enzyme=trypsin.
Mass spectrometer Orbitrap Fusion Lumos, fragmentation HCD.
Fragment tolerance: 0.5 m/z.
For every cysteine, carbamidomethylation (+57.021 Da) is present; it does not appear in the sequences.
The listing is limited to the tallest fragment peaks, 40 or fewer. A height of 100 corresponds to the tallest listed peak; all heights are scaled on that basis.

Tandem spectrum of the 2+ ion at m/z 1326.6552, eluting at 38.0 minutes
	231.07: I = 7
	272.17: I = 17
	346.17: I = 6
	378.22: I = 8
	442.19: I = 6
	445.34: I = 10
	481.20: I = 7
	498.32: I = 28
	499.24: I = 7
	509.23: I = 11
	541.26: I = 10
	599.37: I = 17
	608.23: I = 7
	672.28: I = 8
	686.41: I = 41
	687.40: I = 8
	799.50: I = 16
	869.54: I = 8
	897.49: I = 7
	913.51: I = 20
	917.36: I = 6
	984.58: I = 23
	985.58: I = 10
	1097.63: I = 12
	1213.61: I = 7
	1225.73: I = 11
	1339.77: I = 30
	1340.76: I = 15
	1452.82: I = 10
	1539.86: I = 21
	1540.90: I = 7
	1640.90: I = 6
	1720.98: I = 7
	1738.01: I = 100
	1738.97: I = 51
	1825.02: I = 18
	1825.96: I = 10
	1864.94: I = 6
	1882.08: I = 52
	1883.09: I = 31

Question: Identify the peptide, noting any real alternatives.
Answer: VMVDYYGSPTSLNQLANISTPEPR
Assignment confidence: 99%
Other contenders: none

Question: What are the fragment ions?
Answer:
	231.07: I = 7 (b2+)
	272.17: I = 17 (y2+)
	346.17: I = 6 (n/a)
	378.22: I = 8 (n/a)
	442.19: I = 6 (n/a)
	445.34: I = 10 (b4+)
	481.20: I = 7 (y4-NH3+)
	498.32: I = 28 (y4+)
	499.24: I = 7 (y4+ isotope)
	509.23: I = 11 (n/a)
	541.26: I = 10 (n/a)
	599.37: I = 17 (y5+)
	608.23: I = 7 (b5+)
	672.28: I = 8 (n/a)
	686.41: I = 41 (y6+)
	687.40: I = 8 (y6+ isotope)
	799.50: I = 16 (y7+)
	869.54: I = 8 (y16++)
	897.49: I = 7 (b8-H2O+)
	913.51: I = 20 (y8+)
	917.36: I = 6 (n/a)
	984.58: I = 23 (y9+)
	985.58: I = 10 (y9+ isotope)
	1097.63: I = 12 (y10+)
	1213.61: I = 7 (n/a)
	1225.73: I = 11 (y11+)
	1339.77: I = 30 (y12+)
	1340.76: I = 15 (y12+ isotope)
	1452.82: I = 10 (y13+)
	1539.86: I = 21 (y14+)
	1540.90: I = 7 (y14+ isotope)
	1640.90: I = 6 (n/a)
	1720.98: I = 7 (y16-NH3+)
	1738.01: I = 100 (y16+)
	1738.97: I = 51 (y16+ isotope)
	1825.02: I = 18 (y17+)
	1825.96: I = 10 (y17+ isotope)
	1864.94: I = 6 (y18-NH3+)
	1882.08: I = 52 (y18+)
	1883.09: I = 31 (y18+ isotope)